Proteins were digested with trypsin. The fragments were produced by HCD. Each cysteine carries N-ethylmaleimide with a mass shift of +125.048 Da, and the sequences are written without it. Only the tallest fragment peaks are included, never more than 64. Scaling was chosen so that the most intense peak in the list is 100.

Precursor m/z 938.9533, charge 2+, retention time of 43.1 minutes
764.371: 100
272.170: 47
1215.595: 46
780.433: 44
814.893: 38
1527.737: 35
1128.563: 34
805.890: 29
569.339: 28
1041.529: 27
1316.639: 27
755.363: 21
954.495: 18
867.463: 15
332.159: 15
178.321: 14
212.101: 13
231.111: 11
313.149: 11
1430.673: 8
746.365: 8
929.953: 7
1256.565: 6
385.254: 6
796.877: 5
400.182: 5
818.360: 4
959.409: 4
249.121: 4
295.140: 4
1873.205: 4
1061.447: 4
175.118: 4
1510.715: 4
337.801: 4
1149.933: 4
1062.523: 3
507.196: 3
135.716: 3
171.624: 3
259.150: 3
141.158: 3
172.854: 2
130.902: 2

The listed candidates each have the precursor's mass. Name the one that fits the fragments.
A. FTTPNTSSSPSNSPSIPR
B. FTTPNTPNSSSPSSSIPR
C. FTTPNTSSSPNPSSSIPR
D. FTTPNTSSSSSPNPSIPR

Chosen: D (FTTPNTSSSSSPNPSIPR).

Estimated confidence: 0.99
Identified fragments:
ion	m/z
y1	175.12
int. PN	212.10
b2-H2O	231.11
b2	249.12
y2	272.17
int. TPN-H2O	295.14
int. TPN	313.15
b3-H2O	332.16
y3	385.25
int. PNTS	400.18
y5	569.34
y15-H2O++	755.36
y15++	764.37
y7	780.43
y16-H2O++	805.89
y16++	814.89
b8-H2O	818.36
y8	867.46
parent-H2O++	929.95
y9	954.50
y10	1041.53
y11	1128.56
y12	1215.60
y13	1316.64
y14	1430.67
y15-NH3	1510.72
y15	1527.74